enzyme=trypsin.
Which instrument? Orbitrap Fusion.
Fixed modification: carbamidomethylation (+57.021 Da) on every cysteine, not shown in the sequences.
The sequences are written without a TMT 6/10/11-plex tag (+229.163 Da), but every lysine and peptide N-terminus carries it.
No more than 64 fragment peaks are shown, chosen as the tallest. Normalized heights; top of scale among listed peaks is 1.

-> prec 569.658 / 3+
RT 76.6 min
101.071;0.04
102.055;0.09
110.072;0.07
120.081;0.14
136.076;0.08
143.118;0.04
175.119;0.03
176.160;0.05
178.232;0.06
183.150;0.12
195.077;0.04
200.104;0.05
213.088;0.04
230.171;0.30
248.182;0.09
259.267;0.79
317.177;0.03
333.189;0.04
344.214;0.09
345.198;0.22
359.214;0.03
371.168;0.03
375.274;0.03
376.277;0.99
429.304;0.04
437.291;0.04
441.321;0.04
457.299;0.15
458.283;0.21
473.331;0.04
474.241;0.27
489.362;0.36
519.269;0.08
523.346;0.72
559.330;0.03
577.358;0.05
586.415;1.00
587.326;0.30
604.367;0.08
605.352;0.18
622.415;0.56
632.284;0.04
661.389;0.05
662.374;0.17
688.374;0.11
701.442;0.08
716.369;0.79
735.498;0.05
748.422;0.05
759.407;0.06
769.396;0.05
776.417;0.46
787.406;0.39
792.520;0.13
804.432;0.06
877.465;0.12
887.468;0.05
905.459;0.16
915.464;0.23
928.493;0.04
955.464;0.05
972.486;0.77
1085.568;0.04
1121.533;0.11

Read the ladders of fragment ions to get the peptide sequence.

The precursor ion (m/z 569.658, charge 3+) has a neutral mass of 1705.952 Da.

y ladder from the C-terminus, baseline water + proton = 19.018:
y1 376.277: +357.259 = K(+229.16)
y2 523.346: +147.069 = F
y3 622.415: +99.069 = V
y4 735.498: +113.083 = L/I
y5 792.520: +57.022 = G
Spacing between the final y ion and MH+: 914.44 = a gap, not read here

With a proton (1.007) as the starting point, the b ladder from the N-terminus reads:
b1 359.214: +358.207 = E with the terminal +229.16
b2 474.241: +115.027 = D
b3 587.326: +113.085 = L/I
b4 716.369: +129.043 = E
b5 787.406: +71.037 = A
b6 915.464: +128.058 = Q
b7 972.486: +57.022 = G
b8 1085.568: +113.082 = L/I
From the end of the b ladder to the whole peptide (MH+, less water): 603.38 = a gap, not read here

The peptide assignment is EDLEAQGIVFK, for which the calculated mass is 1705.966 Da. Note that the steps do not separate L from I.

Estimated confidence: 0.90
Peaks accounted for:
ion	m/z
y1	376.28
b4	716.37
b7	972.49
y2	523.35
y3	622.42
b5	787.41
whole tag	230.17
b3	587.33
b2	474.24
b6	915.46
imm(F)	120.08
y5	792.52
a4	688.37
imm(E)	102.06
a5	759.41
b5-H2O	769.40
a6	887.47
y4	735.50
b7-NH3	955.46
internal-AQ	200.10
b8	1085.57
imm(Q)	101.07
b1	359.21
a3	559.33